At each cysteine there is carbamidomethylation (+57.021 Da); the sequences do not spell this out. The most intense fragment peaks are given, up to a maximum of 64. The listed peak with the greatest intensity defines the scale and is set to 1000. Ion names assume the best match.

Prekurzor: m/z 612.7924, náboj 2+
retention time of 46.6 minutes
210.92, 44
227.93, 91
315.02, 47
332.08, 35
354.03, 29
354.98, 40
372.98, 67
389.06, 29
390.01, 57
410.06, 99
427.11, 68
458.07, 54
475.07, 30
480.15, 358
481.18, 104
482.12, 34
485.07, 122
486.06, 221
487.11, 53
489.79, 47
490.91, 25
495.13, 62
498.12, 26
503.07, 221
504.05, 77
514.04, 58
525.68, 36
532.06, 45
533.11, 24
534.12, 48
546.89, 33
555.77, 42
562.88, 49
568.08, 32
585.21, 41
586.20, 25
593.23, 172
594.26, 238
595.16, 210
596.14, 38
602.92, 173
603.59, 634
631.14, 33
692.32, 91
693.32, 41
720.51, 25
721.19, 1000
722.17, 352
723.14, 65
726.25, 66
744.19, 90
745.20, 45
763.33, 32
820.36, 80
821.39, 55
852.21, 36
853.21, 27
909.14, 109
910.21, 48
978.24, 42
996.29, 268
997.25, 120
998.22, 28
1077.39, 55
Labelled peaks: 332.08 y3 +GQK; 495.13 y4 +Y; 721.19 y6 +PE; 852.21 y7 +M; 909.14 y8 +G; 996.29 y9 +S; 227.93 b2 +LN; 503.07 b5 +SGM; 1077.39 b10; 978.24 y9-H2O; 210.92 b2-NH3; 354.03 b4-H2O; 354.98 b4-NH3; 485.07 b5-H2O; 486.06 b5-NH3; 475.07 a5; 602.92 precursor-H2O++; 487.11 b5-NH3 13C; 504.05 b5 13C; 722.17 y6 13C; 910.21 y8 13C; 997.25 y9 13C
Top candidate: LNSGMPEYGQK isolated at M+1
Posterior probability: 90%
Other possibilities: none close
Mods: none
Molecular formula: C52H82N14O18S
Theoretical neutral mass: 1222.5652 Da
Intensity explained: 49%
Cleavages seen: 7 of 10

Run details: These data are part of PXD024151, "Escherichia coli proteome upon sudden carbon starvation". This sample is of Escherichia coli origin. Protease: trypsin. Tandem mass spectra were obtained on LTQ Orbitrap Elite by means of CID fragmentation. Expect fragment mass errors of up to 0.5 m/z.